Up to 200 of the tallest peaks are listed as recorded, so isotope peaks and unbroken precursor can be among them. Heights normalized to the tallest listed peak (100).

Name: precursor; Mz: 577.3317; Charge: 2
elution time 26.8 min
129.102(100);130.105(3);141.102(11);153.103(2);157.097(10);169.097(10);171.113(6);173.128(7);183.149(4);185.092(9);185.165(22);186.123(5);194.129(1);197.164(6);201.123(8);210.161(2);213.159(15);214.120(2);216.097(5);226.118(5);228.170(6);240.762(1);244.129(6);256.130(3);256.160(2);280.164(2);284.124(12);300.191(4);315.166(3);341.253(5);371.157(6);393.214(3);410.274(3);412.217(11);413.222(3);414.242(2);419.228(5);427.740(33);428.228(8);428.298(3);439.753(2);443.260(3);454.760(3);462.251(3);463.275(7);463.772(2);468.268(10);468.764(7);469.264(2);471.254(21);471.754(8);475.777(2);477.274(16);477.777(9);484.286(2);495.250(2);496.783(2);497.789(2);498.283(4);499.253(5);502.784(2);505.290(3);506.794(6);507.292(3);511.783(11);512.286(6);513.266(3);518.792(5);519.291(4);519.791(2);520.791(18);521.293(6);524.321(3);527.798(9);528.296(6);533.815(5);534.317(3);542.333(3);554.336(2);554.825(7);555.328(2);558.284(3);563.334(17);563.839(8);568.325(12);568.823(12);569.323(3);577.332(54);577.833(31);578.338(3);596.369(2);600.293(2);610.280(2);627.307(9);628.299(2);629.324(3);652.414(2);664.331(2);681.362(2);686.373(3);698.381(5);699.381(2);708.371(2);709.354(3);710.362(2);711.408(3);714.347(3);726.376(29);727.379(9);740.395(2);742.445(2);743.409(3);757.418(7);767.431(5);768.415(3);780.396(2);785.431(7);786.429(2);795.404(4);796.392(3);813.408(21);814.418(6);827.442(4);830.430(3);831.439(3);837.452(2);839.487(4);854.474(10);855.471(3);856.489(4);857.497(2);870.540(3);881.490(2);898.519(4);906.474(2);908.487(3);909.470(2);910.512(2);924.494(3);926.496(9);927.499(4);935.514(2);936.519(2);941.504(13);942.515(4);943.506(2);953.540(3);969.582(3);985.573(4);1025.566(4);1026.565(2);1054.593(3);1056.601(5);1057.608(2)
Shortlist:
1. KVIGKC[Carbamidomethyl]GVHR - high
Elemental formula: C49H88N18O12S
Calculated mass: 1152.6550 Da
Precursor error: -5.3 ppm
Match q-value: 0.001
Neutral mass: 1152.649 Da
Order not fixed by the main ion series: G4-K5, G7-R10
Assigned peaks: 210.161 (b2-H2O), 228.170 (b2), 341.253 (b3), 468.268 (y4), 568.325 (precursor-H2O^2), 568.823 (precursor-H2O^2 13C), 569.323 (precursor-H2O^2 13C2), 577.332 (precursor^2), 577.833 (precursor^2 13C), 578.338 (precursor^2 13C2), 628.299 (y5), 796.392 (y7-NH3), 813.408 (y7), 814.418 (y7 13C), 909.470 (y8-NH3), 926.496 (y8), 927.499 (y8 13C), 1025.566 (y9), 1026.565 (y9 13C)

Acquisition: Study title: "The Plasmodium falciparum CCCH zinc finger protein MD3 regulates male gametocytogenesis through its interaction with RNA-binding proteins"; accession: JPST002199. Digestion: trypsin. The experiment used HCD for fragmentation.